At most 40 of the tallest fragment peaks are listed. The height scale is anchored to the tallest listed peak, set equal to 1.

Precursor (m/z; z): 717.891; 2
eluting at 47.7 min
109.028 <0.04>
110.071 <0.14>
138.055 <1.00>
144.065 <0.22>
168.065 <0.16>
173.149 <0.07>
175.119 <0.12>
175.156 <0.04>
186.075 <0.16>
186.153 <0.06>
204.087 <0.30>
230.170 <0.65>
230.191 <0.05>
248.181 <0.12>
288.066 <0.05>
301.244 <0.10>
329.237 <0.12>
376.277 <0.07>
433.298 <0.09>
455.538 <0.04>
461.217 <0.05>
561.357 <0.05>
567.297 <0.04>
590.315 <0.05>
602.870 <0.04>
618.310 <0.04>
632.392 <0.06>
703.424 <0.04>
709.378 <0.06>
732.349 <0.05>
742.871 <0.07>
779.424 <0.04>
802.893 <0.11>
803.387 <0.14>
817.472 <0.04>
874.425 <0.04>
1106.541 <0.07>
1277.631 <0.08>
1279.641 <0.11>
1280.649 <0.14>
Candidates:
#1 [+229.1629]-VC[+57.0215]ENAAQGK[+229.1629] (confidence 99%)
Formula: C54[13C]8H105N15[15N]2O19S | Monoisotopic mass: 1433.7702 Da | Explained intensity: 34% | Cleavages seen: 7 of 8 | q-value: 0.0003 | Protein match: Cadherin-5 (CDH5, A0A8C0TC63) | Position in protein: 482-490
Peaks accounted for: 376.277 y1; 433.298 y2; 561.357 y3; 632.392 y4; 703.424 y5; 817.472 y6; 1106.541 y8; 329.237 b1; 618.310 b3; 732.349 b4; 803.387 b5; 874.425 b6; 301.244 a1; 590.315 a3; 709.378 precursor-NH3^2; 230.170 intact tag

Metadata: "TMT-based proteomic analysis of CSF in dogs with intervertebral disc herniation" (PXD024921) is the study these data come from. Species of origin: Canis lupus familiaris. Sample details: material: cerebrospinal fluid; multiplexed groups: intervertebral disc herniation and healthy control, with pooled internal standard. The digesting enzyme was trypsin. Spectra were acquired on Q Exactive Plus.